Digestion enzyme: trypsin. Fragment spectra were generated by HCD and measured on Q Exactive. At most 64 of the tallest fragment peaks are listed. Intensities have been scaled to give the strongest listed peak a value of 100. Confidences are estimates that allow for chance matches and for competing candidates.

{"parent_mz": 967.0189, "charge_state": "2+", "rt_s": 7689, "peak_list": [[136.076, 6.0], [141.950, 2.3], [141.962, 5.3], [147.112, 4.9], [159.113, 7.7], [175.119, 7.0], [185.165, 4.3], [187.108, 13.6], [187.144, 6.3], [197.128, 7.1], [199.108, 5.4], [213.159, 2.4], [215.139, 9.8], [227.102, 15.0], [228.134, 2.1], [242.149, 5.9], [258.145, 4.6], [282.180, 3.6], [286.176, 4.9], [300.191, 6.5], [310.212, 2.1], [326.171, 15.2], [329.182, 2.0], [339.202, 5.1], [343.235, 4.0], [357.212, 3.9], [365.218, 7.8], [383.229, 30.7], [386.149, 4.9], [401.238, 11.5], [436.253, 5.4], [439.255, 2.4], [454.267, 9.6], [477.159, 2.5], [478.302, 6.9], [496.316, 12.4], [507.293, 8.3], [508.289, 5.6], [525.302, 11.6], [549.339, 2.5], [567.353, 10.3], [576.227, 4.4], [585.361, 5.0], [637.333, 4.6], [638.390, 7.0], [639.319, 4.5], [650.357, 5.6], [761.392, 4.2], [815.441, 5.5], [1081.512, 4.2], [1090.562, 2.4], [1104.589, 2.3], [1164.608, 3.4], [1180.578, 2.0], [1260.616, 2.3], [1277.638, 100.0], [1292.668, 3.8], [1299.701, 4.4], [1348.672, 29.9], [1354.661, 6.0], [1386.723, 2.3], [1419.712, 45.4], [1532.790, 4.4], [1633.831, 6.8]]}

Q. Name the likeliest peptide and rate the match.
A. {"SVITIAAPVDSIEESVFR": "almost certain, 99%"}

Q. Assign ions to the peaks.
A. 1277.64 y11; 1419.71 y13; 383.23 b4-18; 1348.67 y12; 187.11 b2; 496.32 b5-18; 401.24 b4; 567.35 b6-18; 215.14 internal IT; 159.11 a2; 197.13 internal PV; 638.39 b7-18; 175.12 y1; 1633.83 y15; 300.19 b3; 187.14 internal IT-28; 508.29 y4; 339.20 internal AAPV; 585.36 b6; 286.18 internal TIA; 637.33 y5; 639.32 y11^2; 1532.79 y14; 185.17 internal VI-28; 1081.51 y9; 357.21 internal TIAA; 282.18 b3-18; 213.16 internal VI; 1260.62 y11-17; 1180.58 y10